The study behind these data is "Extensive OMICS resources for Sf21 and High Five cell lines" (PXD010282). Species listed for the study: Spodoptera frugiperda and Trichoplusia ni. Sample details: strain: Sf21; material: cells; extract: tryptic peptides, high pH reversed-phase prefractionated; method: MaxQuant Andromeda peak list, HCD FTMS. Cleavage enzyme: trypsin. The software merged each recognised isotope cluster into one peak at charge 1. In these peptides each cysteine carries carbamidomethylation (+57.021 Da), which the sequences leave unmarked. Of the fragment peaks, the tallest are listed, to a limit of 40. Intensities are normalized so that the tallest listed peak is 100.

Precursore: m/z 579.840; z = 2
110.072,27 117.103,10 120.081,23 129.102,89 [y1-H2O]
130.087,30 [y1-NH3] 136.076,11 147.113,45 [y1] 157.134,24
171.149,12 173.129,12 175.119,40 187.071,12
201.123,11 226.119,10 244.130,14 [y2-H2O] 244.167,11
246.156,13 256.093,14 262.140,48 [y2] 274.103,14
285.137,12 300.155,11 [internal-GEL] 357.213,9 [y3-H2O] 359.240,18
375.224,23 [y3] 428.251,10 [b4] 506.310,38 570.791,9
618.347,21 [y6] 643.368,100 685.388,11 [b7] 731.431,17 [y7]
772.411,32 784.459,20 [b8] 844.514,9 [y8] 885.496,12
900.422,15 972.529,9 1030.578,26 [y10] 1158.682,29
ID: KGELLSGVLDK (99%)
Molecular formula: C51H91N13O17
Explained intensity: 42%
Bond coverage: 8 of 10
Order not shown by the fragments: G2-E3, S6-G7